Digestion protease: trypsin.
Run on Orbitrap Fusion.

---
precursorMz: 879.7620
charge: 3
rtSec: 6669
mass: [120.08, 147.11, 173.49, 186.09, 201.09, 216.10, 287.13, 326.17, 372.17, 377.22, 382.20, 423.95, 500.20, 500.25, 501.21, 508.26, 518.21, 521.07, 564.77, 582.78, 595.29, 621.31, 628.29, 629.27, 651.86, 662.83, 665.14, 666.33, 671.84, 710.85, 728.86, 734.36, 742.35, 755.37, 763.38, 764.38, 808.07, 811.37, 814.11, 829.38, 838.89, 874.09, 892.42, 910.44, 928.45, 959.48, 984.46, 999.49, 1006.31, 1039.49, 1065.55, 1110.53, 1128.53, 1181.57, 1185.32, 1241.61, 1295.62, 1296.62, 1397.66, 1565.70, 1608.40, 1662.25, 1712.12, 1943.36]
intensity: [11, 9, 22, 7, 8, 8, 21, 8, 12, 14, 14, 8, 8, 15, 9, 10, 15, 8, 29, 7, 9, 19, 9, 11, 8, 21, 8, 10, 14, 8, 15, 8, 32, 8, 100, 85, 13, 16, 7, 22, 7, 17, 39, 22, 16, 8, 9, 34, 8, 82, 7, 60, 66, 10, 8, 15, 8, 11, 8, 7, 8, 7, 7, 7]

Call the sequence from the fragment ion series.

The precursor at m/z 879.7620, charge 3+, has a neutral mass of 2636.264 Da.

y series, reading in from the C-terminus, initial value water plus a proton (19.018):
y1 147.11: +128.09 = K
y3 377.22: +230.11 = tentatively E + T, or M + V, order unknown
y4 508.26: +131.04 = M
y5 595.29: +87.03 = S
y6 666.33: +71.04 = A
y7 763.38: +97.05 = P
y8 892.42: +129.04 = E
y9 1039.49: +147.07 = F
y10 1110.53: +71.04 = A
y11 1181.57: +71.04 = A
y12 1295.62: +114.05 = N
From the end of the y ladder to the whole peptide (MH+): 1341.65 = a stretch of undetermined residues

The b ladder begins at 1.007 (a proton) and is read from the N-terminus:
b ion 372.17: +371.16 = a stretch of undetermined residues
b ion 501.21: +129.04 = E
b ion 629.27: +128.06 = Q
b ion 742.35: +113.08 = L/I
b ion 829.38: +87.03 = S
b ion 928.45: +99.07 = V
b ion 999.49: +71.04 = A
b ion 1128.53: +129.04 = E
b ion 1241.61: +113.08 = L/I

Joining the ladders at b 1241.61 and y 1295.62: 101.05 = T

That gives [gap 371.16]EQLSVAELTNAAFEPASM[gap 230.11]K; these steps do not settle the rest. L stands for leucine or isoleucine, which have the same mass.

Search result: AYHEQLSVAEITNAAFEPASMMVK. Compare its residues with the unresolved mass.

AYH weighs 371.159, for the gap of 371.16.
MV weighs 230.109, for the gap of 230.11.
The whole peptide comes to 2636.261 Da, against 2636.264 measured.

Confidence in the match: 0.99
Annotated peaks: y7 = 763.38; b14²⁺ = 764.38; y9 = 1039.49; b10 = 1128.53; y10 = 1110.53; y8 = 892.42; b9 = 999.49; b6 = 742.35; b10²⁺ = 564.77; b7 = 829.38; b8-H2O = 910.44; b12-H2O²⁺ = 662.83; int TNA = 287.13; b11²⁺ = 621.31; precursor-NH3³⁺ = 874.09; b7-H2O = 811.37; b8 = 928.45; b11 = 1241.61; b9²⁺ = 500.25; b13²⁺ = 728.86; int PASMM = 518.21; y7²⁺ = 382.20; b12²⁺ = 671.84; y3 = 377.22; b3 = 372.17; y12 M+1 = 1296.62; imm F = 120.08; b5 = 629.27; y11 = 1181.57; y6 = 666.33; y4 = 508.26; b4 = 501.21; y1 = 147.11; y5 = 595.29; y12 = 1295.62; int AE = 201.09; y14²⁺ = 755.37; int TN = 216.10; int NA = 186.09; y11-NH3²⁺ = 582.78